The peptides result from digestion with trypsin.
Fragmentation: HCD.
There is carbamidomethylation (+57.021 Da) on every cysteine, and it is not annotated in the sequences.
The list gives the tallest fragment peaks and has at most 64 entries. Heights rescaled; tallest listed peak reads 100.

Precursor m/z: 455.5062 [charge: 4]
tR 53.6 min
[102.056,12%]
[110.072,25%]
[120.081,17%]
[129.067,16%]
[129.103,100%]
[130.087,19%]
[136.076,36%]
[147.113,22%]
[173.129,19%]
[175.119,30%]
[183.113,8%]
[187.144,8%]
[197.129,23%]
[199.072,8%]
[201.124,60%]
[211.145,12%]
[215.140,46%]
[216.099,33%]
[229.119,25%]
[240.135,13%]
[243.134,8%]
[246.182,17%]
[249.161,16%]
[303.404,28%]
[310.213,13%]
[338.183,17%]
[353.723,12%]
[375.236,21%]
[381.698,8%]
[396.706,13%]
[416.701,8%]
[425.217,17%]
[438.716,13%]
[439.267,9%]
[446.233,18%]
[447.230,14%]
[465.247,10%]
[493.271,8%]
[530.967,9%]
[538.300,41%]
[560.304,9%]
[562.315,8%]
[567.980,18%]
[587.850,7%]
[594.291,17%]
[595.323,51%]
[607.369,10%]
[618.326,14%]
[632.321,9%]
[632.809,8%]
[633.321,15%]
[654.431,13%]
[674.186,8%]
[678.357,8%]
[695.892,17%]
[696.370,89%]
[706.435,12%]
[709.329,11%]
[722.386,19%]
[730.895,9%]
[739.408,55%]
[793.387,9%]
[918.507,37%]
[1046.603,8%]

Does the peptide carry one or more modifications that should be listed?
None.

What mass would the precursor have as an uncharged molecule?
1817.996 Da, obtained as 4 × (m/z − 1.00728).

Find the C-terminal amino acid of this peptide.
The residue is lysine (K).

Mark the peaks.
147.113: y1 +K | 465.247: y4 +FNG | 594.291: y5 +E | 722.386: y6 +K | 918.507: y8 +PV | 1046.603: y9 +K | 587.850: y10^2 +K | 695.892: y12^2 +SE | 739.408: y13^2 +S | 493.271: y13^3 | 530.967: y14^3 +I | 229.119: b2 +VE | 129.103: y1-18 | 130.087: y1-17 | 730.895: y13-17^2 | 201.124: a2 | 102.056: imm. E | 120.081: imm. F

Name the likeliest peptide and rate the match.
VEISSEKKPVKEFNGK (confidence 0.99)